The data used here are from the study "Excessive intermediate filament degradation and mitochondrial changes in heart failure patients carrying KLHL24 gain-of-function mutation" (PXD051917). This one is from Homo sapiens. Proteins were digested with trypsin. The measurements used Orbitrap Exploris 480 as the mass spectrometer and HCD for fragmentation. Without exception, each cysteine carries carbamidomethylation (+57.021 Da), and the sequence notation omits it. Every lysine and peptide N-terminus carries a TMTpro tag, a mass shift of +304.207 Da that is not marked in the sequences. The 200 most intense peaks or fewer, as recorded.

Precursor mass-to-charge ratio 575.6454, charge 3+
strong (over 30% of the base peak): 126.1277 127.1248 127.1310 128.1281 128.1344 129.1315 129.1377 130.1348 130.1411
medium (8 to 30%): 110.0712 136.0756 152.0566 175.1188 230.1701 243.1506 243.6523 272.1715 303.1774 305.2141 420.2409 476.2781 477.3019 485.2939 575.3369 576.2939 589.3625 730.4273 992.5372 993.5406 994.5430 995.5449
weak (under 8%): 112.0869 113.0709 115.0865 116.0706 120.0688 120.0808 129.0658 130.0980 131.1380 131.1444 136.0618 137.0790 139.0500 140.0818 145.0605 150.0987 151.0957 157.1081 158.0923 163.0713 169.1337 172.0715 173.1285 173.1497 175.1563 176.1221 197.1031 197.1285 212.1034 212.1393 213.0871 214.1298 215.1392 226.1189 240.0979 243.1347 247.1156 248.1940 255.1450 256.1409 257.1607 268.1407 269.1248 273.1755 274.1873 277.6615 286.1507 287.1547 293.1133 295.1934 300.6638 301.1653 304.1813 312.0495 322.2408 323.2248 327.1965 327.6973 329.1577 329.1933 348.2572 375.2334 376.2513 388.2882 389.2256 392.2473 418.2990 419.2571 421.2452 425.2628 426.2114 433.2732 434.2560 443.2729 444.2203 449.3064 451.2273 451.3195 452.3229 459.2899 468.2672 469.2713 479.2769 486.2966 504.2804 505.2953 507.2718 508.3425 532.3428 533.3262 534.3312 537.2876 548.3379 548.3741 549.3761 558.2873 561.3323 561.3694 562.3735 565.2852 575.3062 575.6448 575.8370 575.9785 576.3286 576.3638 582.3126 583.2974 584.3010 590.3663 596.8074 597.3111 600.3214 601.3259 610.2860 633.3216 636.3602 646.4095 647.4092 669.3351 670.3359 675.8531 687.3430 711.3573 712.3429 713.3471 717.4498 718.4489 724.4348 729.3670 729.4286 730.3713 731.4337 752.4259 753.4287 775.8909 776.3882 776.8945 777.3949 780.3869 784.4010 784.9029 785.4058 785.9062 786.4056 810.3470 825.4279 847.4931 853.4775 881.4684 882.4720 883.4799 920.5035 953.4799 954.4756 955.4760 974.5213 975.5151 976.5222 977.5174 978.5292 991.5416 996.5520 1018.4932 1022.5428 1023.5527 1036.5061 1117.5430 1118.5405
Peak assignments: R-NH3 immonium 112.0869; F immonium 120.0808; tag reporter 126.1277; tag reporter 127.1248; tag reporter 127.1310; tag reporter 128.1281; tag reporter 128.1344; tag reporter 129.1315; tag reporter 129.1377; tag reporter 130.1348; tag reporter 130.1411; tag reporter 131.1380; tag reporter 131.1444; y1-H2O 157.1081; y1-NH3 158.0923; y1 175.1188; y1 isotope 176.1221; y2-NH3 257.1607; y2 274.1873; whole tag 305.2141; y3 375.2334; b1 418.2990; y4 504.2804; b2 533.3262; b2 isotope 534.3312; precursor^3 575.6448; precursor^3 isotope 575.9785; y9^2 596.8074; y9^2 isotope 597.3111; y5 633.3216; b8^2 675.8531; y6 780.3869; y8-H2O 1018.4932; y8 1036.5061
Possible sequences:
1) IDRQQFEETVR - 0.90
Mods: only the fixed ones; Molecular formula: C68[13C]7H122N20[15N]2O24; Theoretical neutral mass: 1723.9178 Da; Backbone bonds with an ion: 9 of 10; Protein: Golgin subfamily A member 7 (GOLGA7, Q7Z5G4); Order not shown by the fragments: none